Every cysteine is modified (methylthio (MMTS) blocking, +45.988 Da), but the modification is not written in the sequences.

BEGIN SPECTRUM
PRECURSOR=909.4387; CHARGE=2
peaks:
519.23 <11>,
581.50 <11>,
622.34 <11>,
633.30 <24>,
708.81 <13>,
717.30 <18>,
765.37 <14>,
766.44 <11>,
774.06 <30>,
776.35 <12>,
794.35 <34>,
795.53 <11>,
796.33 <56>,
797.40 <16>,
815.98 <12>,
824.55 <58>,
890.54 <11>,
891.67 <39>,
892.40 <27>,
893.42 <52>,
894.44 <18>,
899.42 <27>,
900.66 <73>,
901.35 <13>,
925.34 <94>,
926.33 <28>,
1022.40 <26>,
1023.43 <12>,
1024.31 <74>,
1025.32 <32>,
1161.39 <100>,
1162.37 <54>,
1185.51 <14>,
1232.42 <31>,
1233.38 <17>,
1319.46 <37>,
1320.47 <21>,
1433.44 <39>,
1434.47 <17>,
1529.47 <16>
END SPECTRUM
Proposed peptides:
#1 GITINSAHVEYNTENR (near certain, 99%)
Modifications: none
Molecular formula: C76H120N24O28
Calculated mass: 1816.8704 Da
Mass error: -4.1 ppm
Matched intensity: 86%
Protein match: Elongation factor Tu (BEMITA_LOCUS9145, A0A9P0F3I3)
Protein's organism: Bemisia tabaci
Order not shown by the fragments: G1-I2, T13-E14, N15-R16
Assigned peaks:
519.23 → y4
633.30 → y5
796.33 → y6
925.34 → y7
1024.31 → y8
1161.39 → y9
581.50 → y9++
1232.42 → y10
1319.46 → y11
1433.44 → y12
717.30 → y12++
774.06 → y13++
824.55 → y14++
794.35 → b8
893.42 → b9
1022.40 → b10
1185.51 → b11
1529.47 → b14
776.35 → b8-H2O
900.66 → precursor-H2O++
795.53 → b8 13C
797.40 → y6 13C
894.44 → b9 13C
926.33 → y7 13C
1023.43 → b10 13C
1025.32 → y8 13C
1162.37 → y9 13C
1233.38 → y10 13C
1320.47 → y11 13C
1434.47 → y12 13C

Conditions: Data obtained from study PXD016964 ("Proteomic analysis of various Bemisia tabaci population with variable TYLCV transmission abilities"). Species sampled: Bemisia tabaci. Sample conditions: material: whole adult insects; medium: cotton seedlings. Cleavage enzyme: trypsin. Measured on LTQ Orbitrap Velos. Fragment masses are of low resolution, good to about 0.5 m/z.